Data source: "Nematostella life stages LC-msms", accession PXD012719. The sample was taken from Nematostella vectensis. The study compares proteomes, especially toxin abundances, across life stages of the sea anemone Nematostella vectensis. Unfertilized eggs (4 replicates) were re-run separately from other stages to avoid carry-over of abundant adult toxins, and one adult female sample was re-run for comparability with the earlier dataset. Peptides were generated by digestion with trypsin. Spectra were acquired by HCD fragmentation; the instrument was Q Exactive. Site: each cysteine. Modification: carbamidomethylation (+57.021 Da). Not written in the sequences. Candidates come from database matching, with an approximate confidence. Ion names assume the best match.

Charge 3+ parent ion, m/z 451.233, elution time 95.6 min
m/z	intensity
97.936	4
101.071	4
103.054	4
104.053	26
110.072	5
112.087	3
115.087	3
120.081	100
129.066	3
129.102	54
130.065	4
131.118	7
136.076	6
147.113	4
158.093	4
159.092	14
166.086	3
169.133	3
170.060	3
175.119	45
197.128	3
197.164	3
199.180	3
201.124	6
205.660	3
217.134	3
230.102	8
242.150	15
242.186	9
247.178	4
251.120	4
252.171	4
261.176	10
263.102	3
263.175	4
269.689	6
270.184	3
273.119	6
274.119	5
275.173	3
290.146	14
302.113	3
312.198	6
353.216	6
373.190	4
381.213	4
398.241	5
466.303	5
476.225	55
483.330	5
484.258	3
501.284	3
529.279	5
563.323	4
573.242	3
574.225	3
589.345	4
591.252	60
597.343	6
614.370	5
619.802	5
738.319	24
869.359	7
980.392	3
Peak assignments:
175.119,y1 +R
290.146,y2 +D
476.225,y3 +W
591.252,y4 +D
738.319,y5 +F
869.359,y6 +M
619.802,y9^2+ +KLQ
242.186,b2 +LK
483.330,b4 +LQ
614.370,b5 +M
158.093,y1-17
273.119,y2-17
230.102,y3-17^2+
573.242,y4-18
574.225,y4-17
980.392,y7-17
169.133,b3-18^2+
466.303,b4-17
597.343,b5-17
242.150,int LQ
263.102,int FD
274.119,int DW-28
302.113,int DW
373.190,int LQM
501.284,int KLQM
101.071,Q immonium
104.053,M immonium
112.087,R-17 immonium
120.081,F immonium
159.092,W immonium
ID: LKLQMFDWDR
Estimated probability: 99%
Theoretical neutral mass: 1350.6754 Da
Species: Nematostella vectensis
Precursor neutral mass: 1350.677 Da
Order not fixed by the main ion series: L3-Q4